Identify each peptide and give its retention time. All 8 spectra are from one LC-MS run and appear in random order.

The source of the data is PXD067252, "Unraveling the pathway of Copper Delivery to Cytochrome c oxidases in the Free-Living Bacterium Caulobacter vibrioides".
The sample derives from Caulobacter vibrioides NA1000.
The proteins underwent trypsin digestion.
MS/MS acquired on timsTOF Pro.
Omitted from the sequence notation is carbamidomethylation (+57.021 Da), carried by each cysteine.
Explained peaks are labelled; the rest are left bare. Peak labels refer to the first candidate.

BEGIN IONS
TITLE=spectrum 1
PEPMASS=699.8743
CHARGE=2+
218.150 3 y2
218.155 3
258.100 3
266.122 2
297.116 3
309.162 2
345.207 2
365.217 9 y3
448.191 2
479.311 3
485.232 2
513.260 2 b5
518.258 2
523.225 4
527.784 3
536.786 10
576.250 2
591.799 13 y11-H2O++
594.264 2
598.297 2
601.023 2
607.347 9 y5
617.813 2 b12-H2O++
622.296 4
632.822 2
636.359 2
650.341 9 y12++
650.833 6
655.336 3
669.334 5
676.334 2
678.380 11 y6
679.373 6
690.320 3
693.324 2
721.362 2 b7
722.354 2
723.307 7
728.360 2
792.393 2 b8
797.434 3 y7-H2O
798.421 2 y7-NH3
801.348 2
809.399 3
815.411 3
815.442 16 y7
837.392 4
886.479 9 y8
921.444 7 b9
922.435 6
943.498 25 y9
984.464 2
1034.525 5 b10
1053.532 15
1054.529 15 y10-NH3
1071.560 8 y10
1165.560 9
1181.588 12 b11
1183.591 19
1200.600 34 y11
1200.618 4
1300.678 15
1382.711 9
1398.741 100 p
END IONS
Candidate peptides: {"VVEQGAHAELFAK": 0.99}
RT (min): 24.9

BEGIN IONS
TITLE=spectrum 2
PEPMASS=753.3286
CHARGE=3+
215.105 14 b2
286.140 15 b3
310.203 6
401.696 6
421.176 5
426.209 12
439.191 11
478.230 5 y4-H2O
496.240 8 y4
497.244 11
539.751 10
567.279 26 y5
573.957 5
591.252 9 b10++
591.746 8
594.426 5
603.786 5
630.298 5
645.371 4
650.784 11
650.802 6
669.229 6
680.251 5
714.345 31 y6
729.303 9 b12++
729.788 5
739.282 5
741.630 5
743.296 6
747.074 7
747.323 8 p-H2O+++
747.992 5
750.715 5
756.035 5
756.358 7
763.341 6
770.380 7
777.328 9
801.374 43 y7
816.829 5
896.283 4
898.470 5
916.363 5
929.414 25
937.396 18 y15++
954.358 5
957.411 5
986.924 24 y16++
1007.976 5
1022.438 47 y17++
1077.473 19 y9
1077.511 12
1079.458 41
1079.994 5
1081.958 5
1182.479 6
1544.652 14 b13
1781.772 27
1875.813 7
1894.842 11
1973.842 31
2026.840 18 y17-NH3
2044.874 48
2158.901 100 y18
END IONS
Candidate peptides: {"VDAVDDHWDQFESFAAYDK": 0.99}
RT (min): 39.4

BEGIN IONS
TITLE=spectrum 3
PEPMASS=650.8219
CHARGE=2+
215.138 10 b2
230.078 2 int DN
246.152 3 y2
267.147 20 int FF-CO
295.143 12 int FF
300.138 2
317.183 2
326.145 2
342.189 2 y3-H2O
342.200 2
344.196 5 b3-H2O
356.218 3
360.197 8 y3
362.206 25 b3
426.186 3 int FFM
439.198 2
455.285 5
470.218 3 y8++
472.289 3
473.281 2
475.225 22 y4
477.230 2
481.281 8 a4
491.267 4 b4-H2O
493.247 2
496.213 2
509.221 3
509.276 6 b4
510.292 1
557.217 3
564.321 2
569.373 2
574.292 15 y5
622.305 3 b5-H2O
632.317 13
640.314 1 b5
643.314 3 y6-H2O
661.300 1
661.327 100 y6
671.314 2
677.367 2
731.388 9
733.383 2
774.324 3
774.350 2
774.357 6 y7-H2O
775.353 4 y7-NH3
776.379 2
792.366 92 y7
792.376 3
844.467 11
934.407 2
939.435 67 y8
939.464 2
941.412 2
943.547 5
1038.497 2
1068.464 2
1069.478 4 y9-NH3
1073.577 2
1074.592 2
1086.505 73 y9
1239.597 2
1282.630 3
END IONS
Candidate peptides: {"TIFFMSVDNAR": 0.99}
Likely co-fragmented peptide: LLEVLVCPVTR, charge 2, m/z 649.88; its peaks: b3 356.218, b4 455.285, y4 472.289, y5 632.317, y6 731.388, y7 844.467
RT (min): 40.0

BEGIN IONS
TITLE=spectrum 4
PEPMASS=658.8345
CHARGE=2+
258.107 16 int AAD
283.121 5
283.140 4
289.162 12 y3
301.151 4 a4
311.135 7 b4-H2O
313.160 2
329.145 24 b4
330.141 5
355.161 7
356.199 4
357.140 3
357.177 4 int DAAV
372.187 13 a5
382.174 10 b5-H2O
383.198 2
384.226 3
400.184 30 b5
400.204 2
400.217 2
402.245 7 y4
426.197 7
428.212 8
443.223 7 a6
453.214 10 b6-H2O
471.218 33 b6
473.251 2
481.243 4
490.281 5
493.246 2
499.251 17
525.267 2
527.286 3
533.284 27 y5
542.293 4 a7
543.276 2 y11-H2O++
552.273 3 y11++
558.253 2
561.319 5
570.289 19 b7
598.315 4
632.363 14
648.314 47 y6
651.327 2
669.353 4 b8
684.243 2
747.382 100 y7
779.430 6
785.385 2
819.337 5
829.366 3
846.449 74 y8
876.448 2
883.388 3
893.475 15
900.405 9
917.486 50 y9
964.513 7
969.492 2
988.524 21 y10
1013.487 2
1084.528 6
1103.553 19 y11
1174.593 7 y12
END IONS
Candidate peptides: {"AAADAAVVDMLGGR": 0.99}
Likely co-fragmented peptide: AKLDDNQDLANFAATLEK, charge 3, m/z 659.67; its peaks: y5 561.319, y6 632.363, y7 779.430, y8 893.475, b8 900.405, y9 964.513, b9 1013.487, b10 1084.528
RT (min): 38.3

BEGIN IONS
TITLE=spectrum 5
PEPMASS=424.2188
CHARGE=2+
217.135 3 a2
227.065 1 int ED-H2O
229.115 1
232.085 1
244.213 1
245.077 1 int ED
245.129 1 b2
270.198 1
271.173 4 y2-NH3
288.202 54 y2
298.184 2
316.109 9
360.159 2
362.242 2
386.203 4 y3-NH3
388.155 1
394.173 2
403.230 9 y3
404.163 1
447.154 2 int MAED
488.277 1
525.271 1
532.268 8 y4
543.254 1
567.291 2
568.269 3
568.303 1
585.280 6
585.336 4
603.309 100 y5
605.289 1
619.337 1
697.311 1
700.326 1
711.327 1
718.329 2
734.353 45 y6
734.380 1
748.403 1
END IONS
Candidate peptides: {"LMAEDIR": 0.99}
RT (min): 23.8

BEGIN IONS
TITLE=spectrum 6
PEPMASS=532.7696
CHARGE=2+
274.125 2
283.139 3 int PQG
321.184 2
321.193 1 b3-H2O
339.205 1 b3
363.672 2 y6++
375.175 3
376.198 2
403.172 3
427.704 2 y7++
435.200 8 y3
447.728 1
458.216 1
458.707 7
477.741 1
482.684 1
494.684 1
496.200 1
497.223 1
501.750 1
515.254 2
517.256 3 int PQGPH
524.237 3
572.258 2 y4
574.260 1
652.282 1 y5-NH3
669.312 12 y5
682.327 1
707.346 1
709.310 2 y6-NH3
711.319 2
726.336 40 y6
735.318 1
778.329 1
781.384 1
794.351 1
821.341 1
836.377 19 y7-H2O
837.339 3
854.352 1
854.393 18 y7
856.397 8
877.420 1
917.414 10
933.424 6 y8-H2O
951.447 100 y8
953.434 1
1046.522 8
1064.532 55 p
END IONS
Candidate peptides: {"LPQGPHMER": 0.99}
RT (min): 19.0

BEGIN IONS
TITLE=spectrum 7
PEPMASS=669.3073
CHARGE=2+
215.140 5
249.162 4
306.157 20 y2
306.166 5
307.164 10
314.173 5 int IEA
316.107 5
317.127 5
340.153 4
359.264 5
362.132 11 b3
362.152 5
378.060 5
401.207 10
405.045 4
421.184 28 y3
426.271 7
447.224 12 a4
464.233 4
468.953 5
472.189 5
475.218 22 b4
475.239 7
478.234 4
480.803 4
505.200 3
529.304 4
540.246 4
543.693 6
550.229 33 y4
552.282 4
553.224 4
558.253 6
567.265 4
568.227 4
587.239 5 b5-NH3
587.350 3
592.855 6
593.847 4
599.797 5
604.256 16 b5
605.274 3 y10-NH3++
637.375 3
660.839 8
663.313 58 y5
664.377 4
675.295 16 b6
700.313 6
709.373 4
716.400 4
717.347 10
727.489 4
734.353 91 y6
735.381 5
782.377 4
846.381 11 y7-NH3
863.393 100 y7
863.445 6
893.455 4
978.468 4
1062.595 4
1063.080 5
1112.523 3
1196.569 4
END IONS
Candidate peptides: {"[Gln->pyro-Glu]-QSYIEALEDMR": 0.99}
RT (min): 44.6

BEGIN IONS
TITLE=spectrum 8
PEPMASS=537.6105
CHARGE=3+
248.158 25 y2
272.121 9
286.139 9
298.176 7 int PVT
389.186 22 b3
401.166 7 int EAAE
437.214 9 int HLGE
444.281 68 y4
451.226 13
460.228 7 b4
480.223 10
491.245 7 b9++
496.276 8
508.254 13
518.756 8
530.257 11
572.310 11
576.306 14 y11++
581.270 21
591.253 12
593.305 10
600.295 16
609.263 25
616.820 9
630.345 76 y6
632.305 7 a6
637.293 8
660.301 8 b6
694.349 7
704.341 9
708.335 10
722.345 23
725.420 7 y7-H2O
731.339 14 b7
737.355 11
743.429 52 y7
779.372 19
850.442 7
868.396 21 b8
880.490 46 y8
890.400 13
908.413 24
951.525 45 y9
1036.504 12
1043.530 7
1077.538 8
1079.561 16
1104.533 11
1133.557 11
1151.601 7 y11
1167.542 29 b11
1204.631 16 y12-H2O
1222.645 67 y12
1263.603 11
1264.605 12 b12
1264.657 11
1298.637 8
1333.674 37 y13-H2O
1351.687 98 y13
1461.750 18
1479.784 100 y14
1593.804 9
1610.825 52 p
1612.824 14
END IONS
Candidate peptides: {"MKEAAEAHLGEPVTK": 0.99}
RT (min): 20.3